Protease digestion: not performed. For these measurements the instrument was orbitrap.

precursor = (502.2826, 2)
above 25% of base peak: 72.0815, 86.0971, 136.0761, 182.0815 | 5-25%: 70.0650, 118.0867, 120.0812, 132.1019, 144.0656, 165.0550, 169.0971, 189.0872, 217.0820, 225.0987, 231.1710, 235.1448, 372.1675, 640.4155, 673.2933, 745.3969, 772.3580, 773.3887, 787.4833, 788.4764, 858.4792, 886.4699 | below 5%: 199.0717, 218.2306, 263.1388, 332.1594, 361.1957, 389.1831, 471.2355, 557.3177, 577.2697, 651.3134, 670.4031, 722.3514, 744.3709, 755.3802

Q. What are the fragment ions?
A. {"imm(P)": 70.0650, "imm(V)": 72.0815, "imm(L/I)": 86.0971, "y1": 118.0867, "imm(F)": 120.0812, "a2": 189.0872, "b2-H2O": 199.0717, "b2": 217.0820, "y2": 231.1710, "int FGR": 361.1957, "b5": 577.2697, "y6": 640.4155, "a7": 745.3969, "b7-H2O": 755.3802, "b7": 773.3887, "y7": 787.4833, "a8": 858.4792, "b8": 886.4699}

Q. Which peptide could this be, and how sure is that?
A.
  DTFGRPVIV | 0.99

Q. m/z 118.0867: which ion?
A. The peak at m/z 118.0867 belongs to y1, i.e. the last residue (V), charge 1+.